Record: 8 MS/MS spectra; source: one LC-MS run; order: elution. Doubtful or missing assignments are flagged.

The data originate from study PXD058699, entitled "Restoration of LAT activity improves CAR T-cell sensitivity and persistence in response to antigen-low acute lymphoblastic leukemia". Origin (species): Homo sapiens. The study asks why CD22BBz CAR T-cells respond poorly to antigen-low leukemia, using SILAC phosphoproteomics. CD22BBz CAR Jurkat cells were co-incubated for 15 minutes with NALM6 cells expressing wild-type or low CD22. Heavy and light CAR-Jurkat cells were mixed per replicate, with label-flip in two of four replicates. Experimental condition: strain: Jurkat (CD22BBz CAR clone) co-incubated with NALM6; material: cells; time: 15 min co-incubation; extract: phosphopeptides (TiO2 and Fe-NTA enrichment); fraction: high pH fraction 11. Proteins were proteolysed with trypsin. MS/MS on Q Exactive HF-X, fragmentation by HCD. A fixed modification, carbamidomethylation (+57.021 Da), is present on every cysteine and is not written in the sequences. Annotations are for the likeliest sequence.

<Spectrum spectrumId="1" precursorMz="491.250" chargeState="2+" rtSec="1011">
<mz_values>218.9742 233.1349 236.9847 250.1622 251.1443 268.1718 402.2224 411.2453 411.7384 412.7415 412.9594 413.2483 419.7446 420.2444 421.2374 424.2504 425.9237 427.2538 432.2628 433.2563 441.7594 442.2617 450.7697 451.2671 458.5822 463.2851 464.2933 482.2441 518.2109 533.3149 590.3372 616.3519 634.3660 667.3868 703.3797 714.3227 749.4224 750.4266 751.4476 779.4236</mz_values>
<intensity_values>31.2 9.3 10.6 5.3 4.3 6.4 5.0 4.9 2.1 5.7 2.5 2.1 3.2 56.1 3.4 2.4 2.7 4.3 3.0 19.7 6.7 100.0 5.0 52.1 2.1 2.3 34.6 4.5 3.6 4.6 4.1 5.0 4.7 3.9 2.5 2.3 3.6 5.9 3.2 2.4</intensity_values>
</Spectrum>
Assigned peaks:
  268.17 y2
  464.29 y4
  250.16 b2
  518.21 b4
  714.32 b6
  251.14 y2-NH3
  533.31 y5-H3PO4
  634.37 y6-H3PO4
  233.13 b2-NH3
  616.35 b6-H3PO4
  703.38 b7-H3PO4
  442.26 parent-H3PO4^2+
  482.24 parent-H2O^2+
Candidate peptides:
1. SR(+6.02)TS(+79.97)PVSR(+6.02), probability 95%
PTMs: a heavy SILAC label on R2, phosphorylation on S4 and a heavy SILAC label on R8
Chemical formula: C23[13C]12H65N14O16P
Calculated mass: 980.4843 Da
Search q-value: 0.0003
Source protein: Serine/arginine repetitive matrix protein 2 (SRRM2, Q9UQ35)
Organism: Homo sapiens
Residues the ladder does not order: S1-R2, T3-S4, P5-V6, S7-R8

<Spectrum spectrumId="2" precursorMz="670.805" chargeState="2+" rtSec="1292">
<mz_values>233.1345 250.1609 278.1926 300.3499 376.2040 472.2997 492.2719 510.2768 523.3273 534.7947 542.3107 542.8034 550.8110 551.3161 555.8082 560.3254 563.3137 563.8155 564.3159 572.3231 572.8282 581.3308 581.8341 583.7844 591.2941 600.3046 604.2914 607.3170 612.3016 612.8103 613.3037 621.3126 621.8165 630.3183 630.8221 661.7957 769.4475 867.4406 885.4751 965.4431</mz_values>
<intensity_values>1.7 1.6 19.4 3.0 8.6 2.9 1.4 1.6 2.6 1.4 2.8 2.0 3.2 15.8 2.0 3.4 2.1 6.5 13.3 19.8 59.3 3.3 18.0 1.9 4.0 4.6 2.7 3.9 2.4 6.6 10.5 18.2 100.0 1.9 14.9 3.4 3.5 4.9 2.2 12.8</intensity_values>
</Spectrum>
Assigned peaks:
  278.19 y2
  867.44 y6
  250.16 b2
  510.28 y4-H3PO4
  769.45 y6-H3PO4
  233.13 b2-NH3
  376.20 b4-H3PO4
  965.44 b8-H3PO4
  621.82 parent-H3PO4^2+
  661.80 parent-H2O^2+
Candidate peptides:
1. SR(+6.02)GS(+79.97)PR(+6.02)YS(+79.97)PR(+6.02), probability 80%

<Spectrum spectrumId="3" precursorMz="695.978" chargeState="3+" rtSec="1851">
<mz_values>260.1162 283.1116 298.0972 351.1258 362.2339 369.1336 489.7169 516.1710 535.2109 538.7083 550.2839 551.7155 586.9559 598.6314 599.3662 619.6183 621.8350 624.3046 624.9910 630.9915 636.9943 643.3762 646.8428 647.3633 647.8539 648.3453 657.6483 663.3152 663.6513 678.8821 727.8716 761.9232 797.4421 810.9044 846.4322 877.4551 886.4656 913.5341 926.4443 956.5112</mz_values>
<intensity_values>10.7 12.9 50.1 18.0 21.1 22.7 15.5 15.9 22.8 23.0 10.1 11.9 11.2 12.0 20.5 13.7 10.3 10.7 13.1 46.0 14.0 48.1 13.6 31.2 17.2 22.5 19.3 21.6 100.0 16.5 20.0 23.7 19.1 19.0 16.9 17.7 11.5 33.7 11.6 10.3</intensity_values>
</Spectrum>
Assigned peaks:
  362.23 y4
  643.38 y7
  956.51 y10
  516.17 b8^2+
  663.32 parent-H3PO4^3+
Candidate peptides:
1. ADHR(+6.02)S(+79.97)S(+79.97)PNVANQPPSPGGK(+4.03), probability 55%

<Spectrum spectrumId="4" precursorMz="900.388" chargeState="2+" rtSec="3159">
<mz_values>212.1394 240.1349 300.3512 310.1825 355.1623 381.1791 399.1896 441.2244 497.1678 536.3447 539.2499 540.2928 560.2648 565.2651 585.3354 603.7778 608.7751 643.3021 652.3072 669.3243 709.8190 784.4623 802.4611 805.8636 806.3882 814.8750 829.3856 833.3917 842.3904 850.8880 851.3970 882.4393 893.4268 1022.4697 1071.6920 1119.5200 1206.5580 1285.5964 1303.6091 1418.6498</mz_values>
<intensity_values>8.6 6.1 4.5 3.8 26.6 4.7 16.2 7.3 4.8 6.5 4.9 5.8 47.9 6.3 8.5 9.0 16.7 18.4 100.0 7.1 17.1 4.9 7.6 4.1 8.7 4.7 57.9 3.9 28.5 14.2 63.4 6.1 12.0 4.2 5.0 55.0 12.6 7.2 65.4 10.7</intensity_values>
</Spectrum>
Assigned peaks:
  310.18 y2
  441.22 y3
  540.29 y4
  806.39 y6
  893.43 y7
  1022.47 y8
  1119.52 y9
  560.26 y9^2+
  1206.56 y10
  603.78 y10^2+
  1303.61 y11
  652.31 y11^2+
  1418.65 y12
  709.82 y12^2+
  497.17 b4
  1285.60 y11-H2O
  643.30 y11-H2O^2+
  399.19 b4-H3PO4
  851.40 parent-H3PO4^2+
Candidate peptides:
1. T(+79.97)SIDPSPESHEVMER(+6.02), probability 60%
2. TS(+79.97)IDPSPESHEVMER(+6.02), probability 40%
Source protein: Shugoshin 2 (SGO2, Q562F6)
Organism: Homo sapiens

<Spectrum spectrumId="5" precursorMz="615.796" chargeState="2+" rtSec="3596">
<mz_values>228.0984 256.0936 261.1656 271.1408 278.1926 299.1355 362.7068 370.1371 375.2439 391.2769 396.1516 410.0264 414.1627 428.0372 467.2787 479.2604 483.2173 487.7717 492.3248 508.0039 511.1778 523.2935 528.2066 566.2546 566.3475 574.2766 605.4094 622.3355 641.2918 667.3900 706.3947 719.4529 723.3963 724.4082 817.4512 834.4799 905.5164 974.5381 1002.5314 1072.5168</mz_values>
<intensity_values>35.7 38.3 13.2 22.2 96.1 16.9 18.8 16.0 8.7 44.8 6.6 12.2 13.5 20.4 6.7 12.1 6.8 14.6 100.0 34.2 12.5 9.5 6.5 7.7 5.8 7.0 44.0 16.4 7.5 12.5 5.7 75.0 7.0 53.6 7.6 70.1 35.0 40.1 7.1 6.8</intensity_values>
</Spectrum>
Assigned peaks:
  278.19 y2
  391.28 y3
  492.32 y4
  605.41 y5
  719.45 y6
  834.48 y7
  905.52 y8
  1072.52 y9
  261.17 y2-NH3
  817.45 y7-NH3
  974.54 y9-H3PO4
  487.77 y9-H3PO4^2+
  523.29 y10-H3PO4^2+
  228.10 b3-H3PO4
  299.14 b4-H3PO4
  414.16 b5-H3PO4
  528.21 b6-H3PO4
  641.29 b7-H3PO4
Candidate peptides:
1. SAS(+79.97)ADNLTLPR(+6.02), probability 99%
PTMs: phosphorylation on S3 and a heavy SILAC label on R11
Chemical formula: C41[13C]6H82N15O21P
Calculated mass: 1229.5749 Da
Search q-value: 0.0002
Source protein: Cyclin-Y (CCNY, Q8ND76)
Organism: Homo sapiens
Residues the ladder does not order: S1-A2, P10-R11

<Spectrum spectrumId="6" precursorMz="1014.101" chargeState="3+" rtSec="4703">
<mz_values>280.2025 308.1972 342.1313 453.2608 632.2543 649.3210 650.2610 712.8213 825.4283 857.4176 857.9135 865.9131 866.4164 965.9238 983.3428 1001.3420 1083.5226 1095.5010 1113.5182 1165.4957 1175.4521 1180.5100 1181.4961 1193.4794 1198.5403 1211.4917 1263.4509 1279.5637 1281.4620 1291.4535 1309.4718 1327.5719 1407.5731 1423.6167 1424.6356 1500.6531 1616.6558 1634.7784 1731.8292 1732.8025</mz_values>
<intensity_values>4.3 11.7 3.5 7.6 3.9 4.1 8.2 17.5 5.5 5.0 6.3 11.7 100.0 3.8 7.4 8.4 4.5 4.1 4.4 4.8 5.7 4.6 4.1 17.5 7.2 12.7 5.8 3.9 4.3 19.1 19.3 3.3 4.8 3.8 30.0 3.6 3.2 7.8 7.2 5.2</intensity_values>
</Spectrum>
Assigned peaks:
  453.26 y4
  825.43 y8
  1083.52 y10
  1198.54 y11
  1327.57 y12
  1424.64 y13
  712.82 y13^2+
  1634.78 y15
  1731.83 y16
  866.42 y16^2+
  1309.47 b10
  1616.66 b13
  857.42 y16-H2O^2+
  650.26 b5-H3PO4
  1001.34 b8-H3PO4
  1211.49 b10-H3PO4
  1291.45 b10-H2O
  308.20 int PLP
  342.13 int PED
  649.32 int PPLPED
  857.91 y16-H2O^2+ isotope
Candidate peptides:
1. ER(+6.02)ECS(+79.97)PSS(+79.97)PLPPLPEDEEGSEVTNSK(+4.03), probability 60%
2. ER(+6.02)ECS(+79.97)PS(+79.97)SPLPPLPEDEEGSEVTNSK(+4.03), probability 15%
3. ER(+6.02)ECSPS(+79.97)S(+79.97)PLPPLPEDEEGSEVTNSK(+4.03), probability 10%
Source protein: Protein lin-37 homolog (LIN37, Q96GY3)
Organism: Homo sapiens

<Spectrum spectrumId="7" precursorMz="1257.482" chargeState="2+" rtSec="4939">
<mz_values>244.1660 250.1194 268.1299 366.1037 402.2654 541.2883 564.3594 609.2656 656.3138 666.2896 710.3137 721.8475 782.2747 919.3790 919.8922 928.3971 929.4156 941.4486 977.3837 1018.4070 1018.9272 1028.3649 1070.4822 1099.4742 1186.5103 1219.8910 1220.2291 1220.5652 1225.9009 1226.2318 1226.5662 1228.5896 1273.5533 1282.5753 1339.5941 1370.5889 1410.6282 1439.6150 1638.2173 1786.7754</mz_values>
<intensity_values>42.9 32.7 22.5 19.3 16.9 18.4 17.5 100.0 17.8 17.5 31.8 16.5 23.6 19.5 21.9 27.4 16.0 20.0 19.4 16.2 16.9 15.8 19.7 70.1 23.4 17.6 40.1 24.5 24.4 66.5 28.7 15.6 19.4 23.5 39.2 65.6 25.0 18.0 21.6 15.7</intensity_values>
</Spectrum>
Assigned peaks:
  244.17 y2
  609.27 y5
  710.31 y6
  1099.47 y9
  1186.51 y10
  1370.59 y12
  1439.62 y13-H3PO4
  1786.78 y16-H3PO4
Candidate peptides:
1. YTPT(+79.97)SPSYS(+79.97)PSSPEYTPTS(+79.97)PK, probability 60%
2. YTPTS(+79.97)PSYS(+79.97)PSSPEYTPT(+79.97)SPK, probability 15%
3. YT(+79.97)PTSPSYS(+79.97)PSSPEYTPT(+79.97)SPK, probability 5%
Source protein: DNA-directed RNA polymerase II subunit RPB1 (POLR2A, P24928)
Organism: Homo sapiens

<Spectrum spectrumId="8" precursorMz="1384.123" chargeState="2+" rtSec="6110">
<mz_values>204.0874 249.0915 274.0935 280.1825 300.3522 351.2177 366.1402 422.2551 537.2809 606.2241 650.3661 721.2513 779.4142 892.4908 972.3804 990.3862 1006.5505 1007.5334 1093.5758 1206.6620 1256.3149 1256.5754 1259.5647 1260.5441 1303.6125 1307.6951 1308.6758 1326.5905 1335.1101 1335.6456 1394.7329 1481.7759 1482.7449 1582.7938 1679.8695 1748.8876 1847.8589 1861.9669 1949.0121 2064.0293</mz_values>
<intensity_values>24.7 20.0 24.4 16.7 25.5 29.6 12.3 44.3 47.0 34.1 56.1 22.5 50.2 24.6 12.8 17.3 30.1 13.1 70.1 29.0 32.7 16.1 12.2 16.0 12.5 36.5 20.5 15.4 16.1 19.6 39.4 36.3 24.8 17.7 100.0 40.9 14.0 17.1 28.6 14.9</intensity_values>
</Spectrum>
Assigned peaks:
  280.18 y2
  351.22 y3
  422.26 y4
  537.28 y5
  650.37 y6
  779.41 y7
  892.49 y8
  1006.55 y9
  1093.58 y10
  1206.66 y11
  1307.70 y12
  1394.73 y13
  1481.78 y14
  1582.79 y15
  1679.87 y16
  249.09 b2
  606.22 b5
  721.25 b6
  1748.89 y17-H3PO4
  1861.97 y18-H3PO4
  1949.01 y19-H3PO4
  2064.03 y20-H3PO4
  990.39 b9-H3PO4
  1335.11 parent-H3PO4^2+
Candidate peptides:
1. M(+15.99)TNNEDSLS(+79.97)PTSSTLSNLELDAAEK(+4.03), probability 85%
PTMs: oxidation on M1, phosphorylation on S9 and a SILAC label on K25
Chemical formula: C108H176[2H]4N29O51PS
Calculated mass: 2766.2092 Da
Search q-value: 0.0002
Source protein: Myocardin-related transcription factor B (MRTFB, Q9ULH7)
Organism: Homo sapiens
Residues the ladder does not order: M1-T2, N3-E5, S7-S9, E24-K25